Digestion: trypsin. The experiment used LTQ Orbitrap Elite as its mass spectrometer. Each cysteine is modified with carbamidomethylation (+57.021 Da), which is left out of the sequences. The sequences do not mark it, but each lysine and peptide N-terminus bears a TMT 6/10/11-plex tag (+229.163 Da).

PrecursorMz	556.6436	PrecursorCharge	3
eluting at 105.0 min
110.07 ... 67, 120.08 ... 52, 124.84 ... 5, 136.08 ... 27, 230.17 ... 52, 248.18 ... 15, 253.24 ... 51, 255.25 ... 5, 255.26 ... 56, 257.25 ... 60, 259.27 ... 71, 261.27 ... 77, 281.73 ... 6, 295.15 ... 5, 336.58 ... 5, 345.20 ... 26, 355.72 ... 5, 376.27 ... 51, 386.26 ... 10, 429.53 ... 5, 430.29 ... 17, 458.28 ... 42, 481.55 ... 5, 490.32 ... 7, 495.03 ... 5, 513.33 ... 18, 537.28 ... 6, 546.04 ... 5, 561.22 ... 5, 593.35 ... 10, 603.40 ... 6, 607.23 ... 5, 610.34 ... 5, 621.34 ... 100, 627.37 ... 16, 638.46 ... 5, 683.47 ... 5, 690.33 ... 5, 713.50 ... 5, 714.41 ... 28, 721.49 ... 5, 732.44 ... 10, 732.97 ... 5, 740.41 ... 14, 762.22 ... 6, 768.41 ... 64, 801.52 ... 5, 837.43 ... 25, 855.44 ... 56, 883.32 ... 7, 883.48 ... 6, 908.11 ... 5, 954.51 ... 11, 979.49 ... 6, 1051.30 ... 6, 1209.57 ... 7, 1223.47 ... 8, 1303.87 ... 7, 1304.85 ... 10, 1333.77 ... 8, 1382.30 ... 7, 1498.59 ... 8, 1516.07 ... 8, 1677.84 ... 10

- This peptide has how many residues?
  Residue count: 10.

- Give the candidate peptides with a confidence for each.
  DIYFSVSNHK (0.99)

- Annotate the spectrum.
  376.27: y1; 513.33: y2; 627.37: y3; 714.41: y4; 345.20: b1; 458.28: b2; 621.34: b3; 768.41: b4; 855.44: b5; 954.51: b6; 883.48: y6-NH3; 837.43: b5-H2O; 430.29: a2; 593.35: a3; 740.41: a4; 110.07: imm. H; 120.08: imm. F; 136.08: imm. Y; 230.17: intact tag

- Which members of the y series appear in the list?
  y1, y2, y3 and y4.

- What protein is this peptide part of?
  Protein disulfide-isomerase (MGAL_10B041861, A0A8B6G1S8), residues 284 to 293.